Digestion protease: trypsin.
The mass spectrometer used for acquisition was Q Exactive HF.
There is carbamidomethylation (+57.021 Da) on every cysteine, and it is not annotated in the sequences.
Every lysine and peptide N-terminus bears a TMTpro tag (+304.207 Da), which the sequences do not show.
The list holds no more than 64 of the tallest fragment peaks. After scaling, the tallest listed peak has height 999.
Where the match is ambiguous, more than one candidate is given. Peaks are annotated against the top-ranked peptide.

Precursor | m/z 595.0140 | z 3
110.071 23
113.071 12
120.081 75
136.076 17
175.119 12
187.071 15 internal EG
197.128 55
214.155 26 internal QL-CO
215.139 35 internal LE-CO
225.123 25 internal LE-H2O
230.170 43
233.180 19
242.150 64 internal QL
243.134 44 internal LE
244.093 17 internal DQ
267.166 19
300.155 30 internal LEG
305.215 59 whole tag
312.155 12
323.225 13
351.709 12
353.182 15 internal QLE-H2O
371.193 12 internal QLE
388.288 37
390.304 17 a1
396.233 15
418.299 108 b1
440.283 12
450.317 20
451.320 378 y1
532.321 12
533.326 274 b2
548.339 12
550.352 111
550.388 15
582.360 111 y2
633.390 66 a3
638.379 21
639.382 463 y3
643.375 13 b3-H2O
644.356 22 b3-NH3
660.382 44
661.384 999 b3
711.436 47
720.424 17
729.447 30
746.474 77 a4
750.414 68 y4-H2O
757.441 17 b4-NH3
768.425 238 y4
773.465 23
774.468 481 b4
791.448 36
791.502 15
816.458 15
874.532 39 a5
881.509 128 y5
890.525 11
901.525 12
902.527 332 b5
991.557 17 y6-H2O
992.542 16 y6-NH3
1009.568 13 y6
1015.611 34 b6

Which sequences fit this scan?
LDQLQLEGMK
Assignment confidence: 0.99
Not ruled out: n/a

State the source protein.
Calcium-independent phospholipase A2-gamma (Pnpla8, D3ZRC4), residues 721 to 730.

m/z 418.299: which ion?
m/z: 418.299 | Ion: b1 | Description: the first residue (L), charge 1+

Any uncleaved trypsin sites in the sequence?
No.

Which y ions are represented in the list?
y1, y2, y3, y4, y5 and y6.